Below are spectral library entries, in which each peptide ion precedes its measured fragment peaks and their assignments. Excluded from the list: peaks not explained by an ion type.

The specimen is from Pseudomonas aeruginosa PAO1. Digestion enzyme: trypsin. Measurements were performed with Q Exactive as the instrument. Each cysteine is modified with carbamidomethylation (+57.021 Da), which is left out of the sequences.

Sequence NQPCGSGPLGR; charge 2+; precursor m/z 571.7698
86.097 6 Imm-L/I
87.056 18 a1
101.072 12 Imm-Q
175.118 13 y1
215.114 6 a2
226.082 30 b2-NH3
230.097 3 int(PC-CO)
232.141 6 y2
243.108 30 b2
258.089 12 int(PC)
450.721 55 y9 2+
499.298 9 y5
586.332 4 y6
643.352 25 y7
803.382 18 y8
900.435 100 y9
Chance of being right: 99%

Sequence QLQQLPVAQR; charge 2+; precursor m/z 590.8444
84.045 8 Imm-Q-NH3
86.097 72 Imm-L/I
101.071 26 a1
175.119 45 y1
197.128 8 int(PV)
214.155 26 a2
224.139 7 b2-H2O
257.124 15 int(QQ)
353.180 20 b3-NH3
370.211 13 b3
374.213 7 y3
481.242 7 b4-NH3
570.336 100 y5
581.843 47 p-H2O 2+
683.416 25 y6
811.480 27 y7
939.534 28 y8
Chance of being right: 99%